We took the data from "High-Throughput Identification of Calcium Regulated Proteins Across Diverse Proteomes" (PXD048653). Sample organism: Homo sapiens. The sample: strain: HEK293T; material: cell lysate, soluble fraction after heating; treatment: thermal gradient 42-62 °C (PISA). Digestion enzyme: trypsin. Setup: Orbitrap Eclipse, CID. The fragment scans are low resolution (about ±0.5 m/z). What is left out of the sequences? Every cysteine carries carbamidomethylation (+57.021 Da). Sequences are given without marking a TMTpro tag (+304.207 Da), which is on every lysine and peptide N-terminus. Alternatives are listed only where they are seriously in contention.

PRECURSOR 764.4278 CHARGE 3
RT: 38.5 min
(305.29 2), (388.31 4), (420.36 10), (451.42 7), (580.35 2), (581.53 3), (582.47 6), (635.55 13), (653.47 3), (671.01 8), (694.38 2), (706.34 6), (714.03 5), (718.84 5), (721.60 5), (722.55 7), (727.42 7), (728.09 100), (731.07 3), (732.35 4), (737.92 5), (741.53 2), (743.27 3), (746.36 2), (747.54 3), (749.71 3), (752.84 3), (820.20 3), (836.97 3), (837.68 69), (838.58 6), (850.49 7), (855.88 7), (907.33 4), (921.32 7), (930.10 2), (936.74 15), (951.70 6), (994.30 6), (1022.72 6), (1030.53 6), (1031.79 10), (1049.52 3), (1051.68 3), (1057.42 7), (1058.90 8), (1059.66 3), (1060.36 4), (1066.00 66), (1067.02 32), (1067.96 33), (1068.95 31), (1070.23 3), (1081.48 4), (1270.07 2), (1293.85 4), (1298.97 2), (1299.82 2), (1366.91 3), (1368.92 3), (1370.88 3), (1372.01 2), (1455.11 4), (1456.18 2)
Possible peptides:
* DGNMQTAKPSAMK | 0.99
PTMs: only the fixed ones
Monoisotopic mass: 2290.2595 Da
Intensity explained: 47%
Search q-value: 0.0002
Protein match: DNA ligase 3 (LIG3, P49916)
Protein's organism: Homo sapiens
Ion assignments: b8^2 728.09 | y5 837.68 | y12^2 936.74 | y6^2 or y3-18 635.55 | b1 420.36 | y7^2 671.01 | y1 451.42 | b12^2 921.32 | b11^2 855.88 | b5 850.49 | b6 951.70 | y5 iso1 838.58 | b7 1022.72 | y2 582.47 | y8^2 721.60 | b8 1455.11 | y3 653.47 | b10^2 820.20 | b8 iso1 1456.18 | y6 1270.07